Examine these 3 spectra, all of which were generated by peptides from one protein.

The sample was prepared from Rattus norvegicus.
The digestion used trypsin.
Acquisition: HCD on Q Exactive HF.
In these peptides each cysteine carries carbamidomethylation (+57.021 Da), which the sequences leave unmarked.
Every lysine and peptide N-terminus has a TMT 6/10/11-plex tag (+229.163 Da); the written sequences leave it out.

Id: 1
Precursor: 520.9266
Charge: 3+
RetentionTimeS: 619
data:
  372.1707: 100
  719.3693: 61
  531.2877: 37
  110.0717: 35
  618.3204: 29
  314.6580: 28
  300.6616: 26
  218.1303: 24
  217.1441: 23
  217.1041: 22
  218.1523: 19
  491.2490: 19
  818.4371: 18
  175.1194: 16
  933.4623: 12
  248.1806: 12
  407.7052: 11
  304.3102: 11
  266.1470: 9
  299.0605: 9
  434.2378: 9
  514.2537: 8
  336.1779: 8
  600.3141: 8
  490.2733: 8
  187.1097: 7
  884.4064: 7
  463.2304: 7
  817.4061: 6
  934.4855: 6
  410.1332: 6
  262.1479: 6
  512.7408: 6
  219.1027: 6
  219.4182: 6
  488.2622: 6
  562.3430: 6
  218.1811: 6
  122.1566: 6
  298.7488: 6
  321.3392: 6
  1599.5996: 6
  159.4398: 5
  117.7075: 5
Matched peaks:
372.17  b4++
719.37  y7
531.29  y5
110.07  immonium H
618.32  y6
314.66  b3++
300.66  y6-H2O++
491.25  b2
818.44  y8
175.12  y1
933.46  y9
266.15  y5++
434.24  y4
600.31  a3
Best candidate: TCHDVTSPTGTR (prob. 99%)

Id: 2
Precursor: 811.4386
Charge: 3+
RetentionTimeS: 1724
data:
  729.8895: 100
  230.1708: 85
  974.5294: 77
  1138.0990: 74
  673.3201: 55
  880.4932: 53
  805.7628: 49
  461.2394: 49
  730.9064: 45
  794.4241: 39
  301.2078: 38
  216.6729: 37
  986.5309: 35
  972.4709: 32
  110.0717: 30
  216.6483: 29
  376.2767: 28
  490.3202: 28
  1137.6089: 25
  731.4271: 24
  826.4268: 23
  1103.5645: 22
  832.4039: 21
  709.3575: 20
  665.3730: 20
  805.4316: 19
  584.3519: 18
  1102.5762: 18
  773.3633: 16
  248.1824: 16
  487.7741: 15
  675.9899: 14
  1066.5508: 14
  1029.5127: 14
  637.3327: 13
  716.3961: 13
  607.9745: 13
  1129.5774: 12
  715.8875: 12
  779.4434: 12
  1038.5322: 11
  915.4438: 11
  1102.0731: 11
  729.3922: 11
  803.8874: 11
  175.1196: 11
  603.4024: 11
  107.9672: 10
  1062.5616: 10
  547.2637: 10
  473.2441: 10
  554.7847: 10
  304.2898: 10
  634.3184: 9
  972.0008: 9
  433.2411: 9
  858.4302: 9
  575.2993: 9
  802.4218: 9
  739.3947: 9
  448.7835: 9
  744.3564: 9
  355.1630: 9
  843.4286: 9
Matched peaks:
729.89  b9++
230.17  cleaved tag
974.53  y6
673.32  b4
880.49  y11++
805.76  p-NH3+++
461.24  b2
301.21  b1
986.53  y13++
972.47  b7
376.28  y1
490.32  y2
1103.56  y7
665.37  b8++
805.43  p-H2O+++
487.77  y6++
1066.55  y14++
915.44  b12++
603.40  y3
972.00  b13++
433.24  a2
858.43  b11++
744.36  b5
843.43  b6
Best candidate: ACPDAVEKEPCNLNK (prob. 99%)

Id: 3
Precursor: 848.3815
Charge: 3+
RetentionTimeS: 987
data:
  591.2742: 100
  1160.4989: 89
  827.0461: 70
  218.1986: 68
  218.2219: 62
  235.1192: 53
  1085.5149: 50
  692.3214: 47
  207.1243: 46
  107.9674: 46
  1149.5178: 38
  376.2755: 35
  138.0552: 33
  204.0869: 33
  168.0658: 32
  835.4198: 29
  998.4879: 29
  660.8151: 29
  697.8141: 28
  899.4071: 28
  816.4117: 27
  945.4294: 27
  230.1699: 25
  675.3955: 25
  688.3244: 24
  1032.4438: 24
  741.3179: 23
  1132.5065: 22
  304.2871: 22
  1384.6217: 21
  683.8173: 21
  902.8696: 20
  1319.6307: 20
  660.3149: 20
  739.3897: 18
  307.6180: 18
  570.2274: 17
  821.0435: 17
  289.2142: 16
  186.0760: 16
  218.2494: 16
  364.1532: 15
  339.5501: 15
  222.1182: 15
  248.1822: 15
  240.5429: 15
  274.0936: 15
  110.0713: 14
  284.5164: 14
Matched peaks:
591.27  b3
1160.50  b8
827.05  p-CH4SO+++
1085.51  y7-CH4SO
692.32  y9++
1149.52  y7
376.28  y1
835.42  y5-CH4SO
660.82  y9-CH4SO++ M+1
697.81  b10++
899.41  y5
945.43  b6
230.17  cleaved tag
688.32  b4
1032.44  b7
741.32  b11++
1132.51  y7-NH3
902.87  b13++
1319.63  y9-CH4SO
660.31  y9-CH4SO++
739.39  y4
110.07  immonium H
Best candidate: SCNPPCSQPHSYCSEM[Oxidation]K (prob. 99%)

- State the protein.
  Thrombospondin type-1 domain-containing protein 7A (Thsd7a, F1MA97).